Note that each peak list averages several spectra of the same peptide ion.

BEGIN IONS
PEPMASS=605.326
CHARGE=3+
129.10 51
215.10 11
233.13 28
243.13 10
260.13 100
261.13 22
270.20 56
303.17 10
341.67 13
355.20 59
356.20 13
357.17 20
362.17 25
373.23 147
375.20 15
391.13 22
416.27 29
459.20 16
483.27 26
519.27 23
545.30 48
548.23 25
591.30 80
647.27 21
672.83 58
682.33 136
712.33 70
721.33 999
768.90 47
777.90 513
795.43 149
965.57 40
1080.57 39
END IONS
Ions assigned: 260.13 [b2]; 303.17 [y2]; 355.20 [b3-H2O]; 373.23 [b3]; 416.27 [y3]; 483.27 [y8^2+]; 519.27 [y13^3+]; 545.30 [y4]; 591.30 [y10^2+]; 672.83 [y11^2+]; 682.33 [y5]; 712.33 [y12-H2O^2+]; 721.33 [y12^2+]; 768.90 [y13-H2O^2+]; 777.90 [y13^2+]; 795.43 [y6]; 965.57 [y8]; 1080.57 [y9]
Potential peptides:
1. MKLPYTDAVLHEIQR | confident
Molecular formula: C81H132N22O23S; Backbone bonds with an ion: 11 of 14; Species: Rattus norvegicus; Residues the ladder does not order: M1-K2, A8-V9, Q14-R15

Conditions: The sample material stems from Rattus norvegicus. Tandem mass spectra were obtained by CID. MS2 resolution: low (0.5 m/z tolerance).